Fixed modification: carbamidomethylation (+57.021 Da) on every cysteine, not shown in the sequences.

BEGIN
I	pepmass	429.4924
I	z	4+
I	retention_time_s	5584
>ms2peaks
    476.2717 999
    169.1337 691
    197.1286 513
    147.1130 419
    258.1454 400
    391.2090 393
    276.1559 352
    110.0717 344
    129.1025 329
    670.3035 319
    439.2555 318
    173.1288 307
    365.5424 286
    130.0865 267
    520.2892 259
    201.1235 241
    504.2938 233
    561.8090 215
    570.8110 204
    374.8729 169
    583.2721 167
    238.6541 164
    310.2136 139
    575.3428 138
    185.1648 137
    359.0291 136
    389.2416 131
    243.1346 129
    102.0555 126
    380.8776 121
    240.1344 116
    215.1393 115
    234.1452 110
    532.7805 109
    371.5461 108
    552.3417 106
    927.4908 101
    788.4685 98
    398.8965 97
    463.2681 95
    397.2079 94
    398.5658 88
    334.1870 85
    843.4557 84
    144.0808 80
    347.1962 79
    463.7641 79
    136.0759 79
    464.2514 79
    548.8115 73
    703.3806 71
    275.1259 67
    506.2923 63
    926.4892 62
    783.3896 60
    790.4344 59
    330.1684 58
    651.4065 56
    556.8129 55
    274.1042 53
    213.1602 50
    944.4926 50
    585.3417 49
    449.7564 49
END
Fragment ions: {"y1 +K": 147.1130, "y2 +E": 276.1559, "y3 +L": 389.2416, "y4 +S": 476.2717, "y5 +V": 575.3428, "y7 +NT": 790.4344, "y8 +H": 927.4908, "y8++": 464.2514, "y9++ +H": 532.7805, "y12++ +EIV": 703.3806, "b2 +PV": 197.1286, "b3 +L": 310.2136, "b4 +E": 439.2555, "b5 +I": 552.3417, "b6 +V": 651.4065, "b7 +H": 788.4685, "b8++ +H": 463.2681, "b9++ +N": 520.2892, "b9+++": 347.1962, "b10++ +T": 570.8110, "b10+++": 380.8776, "y1-H2O": 129.1025, "y1-NH3": 130.0865, "y2-H2O": 258.1454, "b10-H2O++": 561.8090, "a2": 169.1337, "int. TV-CO": 173.1288, "int. VL-CO": 185.1648, "int. TV": 201.1235, "int. VL": 213.1602, "int. LE-CO": 215.1393, "int. LE": 243.1346, "int. HH": 275.1259, "int. SLE": 330.1684, "immonium E": 102.0555, "immonium H": 110.0717}
Likeliest peptide: PVLEIVHHNTVSLEK
Probability correct: 99%
Modifications: none | Molecular formula: C77H127N21O23 | Monoisotopic mass: 1713.9414 Da | Error: -0.5 ppm | Cleavages seen: 13 of 14 | Observed mass: 1713.940 Da | Residues the ladder does not order: P1-V2

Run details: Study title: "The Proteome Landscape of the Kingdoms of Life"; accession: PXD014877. The sample: organism: Gallus gallus; fraction: high-pH fraction 7. Peptides were generated by digestion with trypsin. The peptide ions were fragmented by HCD; the mass spectrometer was Q Exactive.